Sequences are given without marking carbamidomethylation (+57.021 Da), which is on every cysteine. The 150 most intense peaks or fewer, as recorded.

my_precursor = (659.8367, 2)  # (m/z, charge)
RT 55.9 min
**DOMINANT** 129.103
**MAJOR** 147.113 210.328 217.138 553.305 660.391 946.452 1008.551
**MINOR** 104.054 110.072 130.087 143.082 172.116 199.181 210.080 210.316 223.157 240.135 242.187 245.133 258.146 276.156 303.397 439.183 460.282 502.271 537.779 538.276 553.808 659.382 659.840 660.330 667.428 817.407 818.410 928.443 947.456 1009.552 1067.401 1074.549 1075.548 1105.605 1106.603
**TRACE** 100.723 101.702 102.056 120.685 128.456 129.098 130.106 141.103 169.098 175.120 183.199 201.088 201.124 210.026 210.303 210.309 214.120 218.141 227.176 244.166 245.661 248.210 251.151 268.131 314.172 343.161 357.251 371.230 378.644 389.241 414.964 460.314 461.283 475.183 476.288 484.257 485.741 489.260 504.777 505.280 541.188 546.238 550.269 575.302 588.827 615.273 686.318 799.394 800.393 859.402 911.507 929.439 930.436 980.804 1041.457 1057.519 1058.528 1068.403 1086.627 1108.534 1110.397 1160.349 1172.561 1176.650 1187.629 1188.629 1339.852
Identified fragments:
147.113,y1
276.156,y2
389.241,y3
460.282,y4
575.302,y5
817.407,y7
946.452,y8
1074.549,y9
537.779,y9^2+
1187.629,y10
245.133,b2
502.271,b4
859.402,b7
1172.561,b10
129.103,y1-H2O
130.087,y1-NH3
258.146,y2-H2O
371.230,y3-H2O
799.394,y7-H2O
928.443,y8-H2O
1057.519,y9-NH3
484.257,b4-H2O
217.138,a2
659.840,precursor^2+
314.172,internal-ALE
102.056,imm. E
104.054,imm. M
130.106,y1-H2O isotope
218.141,a2 isotope
461.283,y4 isotope
538.276,y9^2+ isotope
800.393,y7-H2O isotope
818.410,y7 isotope
929.439,y8-H2O isotope
930.436,y8-H2O 2nd isotope
947.456,y8 isotope
1058.528,y9-NH3 isotope
1075.548,y9 isotope
1188.629,y10 isotope
Assignment: MLKENQDALEK, probability 90%
Mods: none | Monoisotopic mass: 1317.6599 Da | Mass error: -0.8 ppm | Matched intensity: 45% | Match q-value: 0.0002 | Neutral mass: 1317.659 Da | Order not fixed by the main ion series: N5-Q6

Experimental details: The sample analysed here came from Drosophila melanogaster. For digestion, trypsin was used. Fragment ions were generated by HCD.